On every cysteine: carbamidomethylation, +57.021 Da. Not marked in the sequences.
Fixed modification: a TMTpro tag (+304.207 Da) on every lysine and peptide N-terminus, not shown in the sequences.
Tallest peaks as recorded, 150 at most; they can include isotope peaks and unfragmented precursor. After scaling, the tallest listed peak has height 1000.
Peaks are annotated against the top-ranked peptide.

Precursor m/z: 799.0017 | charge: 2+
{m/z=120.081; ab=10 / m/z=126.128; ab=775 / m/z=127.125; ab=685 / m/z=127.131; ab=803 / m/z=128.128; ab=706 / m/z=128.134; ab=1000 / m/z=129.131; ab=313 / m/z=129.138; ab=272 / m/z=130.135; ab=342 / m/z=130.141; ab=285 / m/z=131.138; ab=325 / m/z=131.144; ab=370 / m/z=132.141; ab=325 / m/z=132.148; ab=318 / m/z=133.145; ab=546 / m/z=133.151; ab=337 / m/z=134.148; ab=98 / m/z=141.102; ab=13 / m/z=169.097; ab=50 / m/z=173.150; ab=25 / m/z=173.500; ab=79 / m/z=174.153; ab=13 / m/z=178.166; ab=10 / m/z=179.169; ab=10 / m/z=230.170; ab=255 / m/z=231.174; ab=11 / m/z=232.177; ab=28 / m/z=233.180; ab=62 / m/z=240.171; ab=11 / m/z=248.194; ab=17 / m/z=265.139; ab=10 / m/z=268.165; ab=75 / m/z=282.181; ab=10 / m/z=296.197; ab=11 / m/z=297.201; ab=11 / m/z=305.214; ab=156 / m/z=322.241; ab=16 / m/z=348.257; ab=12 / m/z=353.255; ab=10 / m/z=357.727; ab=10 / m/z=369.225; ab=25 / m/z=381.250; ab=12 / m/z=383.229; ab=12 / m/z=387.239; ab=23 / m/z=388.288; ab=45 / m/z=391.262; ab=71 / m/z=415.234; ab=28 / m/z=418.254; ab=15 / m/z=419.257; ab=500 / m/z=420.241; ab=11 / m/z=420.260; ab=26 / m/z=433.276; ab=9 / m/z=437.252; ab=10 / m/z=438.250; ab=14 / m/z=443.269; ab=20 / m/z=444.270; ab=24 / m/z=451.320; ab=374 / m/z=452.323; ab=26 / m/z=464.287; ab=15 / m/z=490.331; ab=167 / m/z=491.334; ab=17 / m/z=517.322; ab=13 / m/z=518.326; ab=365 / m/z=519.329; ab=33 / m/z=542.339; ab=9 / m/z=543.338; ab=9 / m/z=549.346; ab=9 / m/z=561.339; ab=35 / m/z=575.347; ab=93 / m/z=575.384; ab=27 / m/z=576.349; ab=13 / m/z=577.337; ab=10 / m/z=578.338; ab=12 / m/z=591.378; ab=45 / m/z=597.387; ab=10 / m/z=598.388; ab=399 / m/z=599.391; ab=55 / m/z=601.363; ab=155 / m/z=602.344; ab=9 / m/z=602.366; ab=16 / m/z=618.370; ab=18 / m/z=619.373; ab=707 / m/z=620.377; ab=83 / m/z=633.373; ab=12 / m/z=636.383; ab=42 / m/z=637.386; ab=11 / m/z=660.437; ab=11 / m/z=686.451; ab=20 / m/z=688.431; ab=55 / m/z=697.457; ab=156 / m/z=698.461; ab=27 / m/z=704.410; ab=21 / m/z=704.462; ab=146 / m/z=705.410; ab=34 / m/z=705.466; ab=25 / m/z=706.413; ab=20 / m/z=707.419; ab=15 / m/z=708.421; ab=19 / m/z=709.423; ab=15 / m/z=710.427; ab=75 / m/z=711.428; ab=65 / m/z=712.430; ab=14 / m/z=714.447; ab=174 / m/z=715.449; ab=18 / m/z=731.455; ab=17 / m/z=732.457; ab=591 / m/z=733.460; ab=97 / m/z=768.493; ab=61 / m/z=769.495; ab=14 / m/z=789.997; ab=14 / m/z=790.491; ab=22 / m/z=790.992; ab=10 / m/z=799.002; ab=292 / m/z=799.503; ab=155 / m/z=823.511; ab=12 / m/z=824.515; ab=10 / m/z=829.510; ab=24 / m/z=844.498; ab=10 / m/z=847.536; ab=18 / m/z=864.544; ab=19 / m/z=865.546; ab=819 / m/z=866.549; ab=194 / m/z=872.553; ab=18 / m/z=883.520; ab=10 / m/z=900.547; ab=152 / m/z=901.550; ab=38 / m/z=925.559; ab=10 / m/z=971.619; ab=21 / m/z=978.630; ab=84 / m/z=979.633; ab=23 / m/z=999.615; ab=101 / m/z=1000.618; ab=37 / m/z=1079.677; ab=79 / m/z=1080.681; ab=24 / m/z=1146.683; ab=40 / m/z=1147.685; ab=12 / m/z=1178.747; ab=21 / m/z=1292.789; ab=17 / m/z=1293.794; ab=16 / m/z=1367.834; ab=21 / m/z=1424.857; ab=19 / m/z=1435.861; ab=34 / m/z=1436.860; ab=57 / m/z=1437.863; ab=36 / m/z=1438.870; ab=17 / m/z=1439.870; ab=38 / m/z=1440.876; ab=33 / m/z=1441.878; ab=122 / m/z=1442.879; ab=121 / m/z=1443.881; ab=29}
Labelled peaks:
ion	m/z
y1	451.320
y2	598.388
y3	697.457
y4	768.493
y5	865.546
y5^2	433.276
y6	978.630
y7	1079.677
y8	1178.747
b1	419.257
b2	518.326
b3	619.373
b4	732.457
b5	829.510
b6	900.547
b7	999.615
b8	1146.683
b3-18	601.363
b3-17	602.344
b4-18	714.447
b6-17	883.520
a1	391.262
a2	490.331
a3	591.378
a4	704.462
a6	872.553
a7	971.619
parent-18^2	789.997
parent-17^2	790.491
parent^2	799.002
internal PA-28	141.102
internal PA	169.097
internal PAV	268.165
internal LPA	282.181
internal LPAV	381.250
internal TLPA	383.229
internal PAVF	415.234
imm(F)	120.081
cleaved tag	305.214
reporter	126.128
reporter	127.125
reporter	127.131
reporter	128.128
reporter	128.134
reporter	129.131
reporter	129.138
reporter	130.135
reporter	130.141
reporter	131.138
reporter	131.144
reporter	132.141
reporter	132.148
reporter	133.145
reporter	133.151
reporter	134.148
b1 iso1	420.260
y1 iso1	452.323
a2 iso1	491.334
b2 iso1	519.329
y2 iso1	599.391
b3-18 iso1	602.366
b3 iso1	620.377
y3 iso1	698.461
a4 iso1	705.466
b4-18 iso1	715.449
b4 iso1	733.460
y4 iso1	769.495
parent-17^2 iso1	790.992
parent^2 iso1	799.503
y5 iso1	866.549
b6 iso1	901.550
y6 iso1	979.633
b7 iso1	1000.618
y7 iso1	1080.681
b8 iso1	1147.685
Candidate: NVTLPAVFK (high, 99%)
Mods: only the fixed ones; Molecular formula: C63[13C]14H127N13[15N]4O18; Precursor mass error: -0.5 ppm; Intensity explained: 87%

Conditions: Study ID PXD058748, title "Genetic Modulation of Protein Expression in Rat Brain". The sample originates from Rattus norvegicus. Experimental condition: material: whole brain. Peptides were generated by digestion with trypsin. Measured on Orbitrap Fusion (HCD).